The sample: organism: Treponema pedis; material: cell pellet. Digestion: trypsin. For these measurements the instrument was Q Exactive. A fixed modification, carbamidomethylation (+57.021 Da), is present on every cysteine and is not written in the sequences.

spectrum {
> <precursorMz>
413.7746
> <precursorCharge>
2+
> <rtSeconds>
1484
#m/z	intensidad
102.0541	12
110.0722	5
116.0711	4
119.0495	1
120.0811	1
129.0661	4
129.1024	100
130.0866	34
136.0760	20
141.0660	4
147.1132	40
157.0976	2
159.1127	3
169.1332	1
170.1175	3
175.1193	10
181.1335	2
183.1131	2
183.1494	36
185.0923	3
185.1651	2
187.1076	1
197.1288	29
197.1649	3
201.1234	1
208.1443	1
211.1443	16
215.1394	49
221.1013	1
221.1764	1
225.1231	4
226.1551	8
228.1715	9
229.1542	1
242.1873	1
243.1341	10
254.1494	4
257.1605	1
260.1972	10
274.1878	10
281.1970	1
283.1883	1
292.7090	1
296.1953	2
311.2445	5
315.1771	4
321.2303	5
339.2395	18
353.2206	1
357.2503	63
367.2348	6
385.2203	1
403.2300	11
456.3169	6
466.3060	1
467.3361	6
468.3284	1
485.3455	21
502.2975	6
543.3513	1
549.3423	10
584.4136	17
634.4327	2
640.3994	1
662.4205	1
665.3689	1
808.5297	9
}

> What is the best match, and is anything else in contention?
1. ELVKPIK	0.95

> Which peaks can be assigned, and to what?
  102.0541 a1+
  129.1024 y1-H2O+
  130.0866 y1-NH3+
  147.1132 y1+
  183.1494 internal-PI-CO
  211.1443 internal-PI
  215.1394 a2+
  225.1231 b2-H2O+
  226.1551 internal-KP
  228.1715 internal-VK
  242.1873 y2-H2O+
  243.1341 b2+
  260.1972 y2+
  292.7090 y5++
  339.2395 y3-H2O+
  357.2503 y3+
  467.3361 y4-H2O+
  485.3455 y4+
  549.3423 b5-H2O+
  584.4136 y5+
  662.4205 b6-H2O+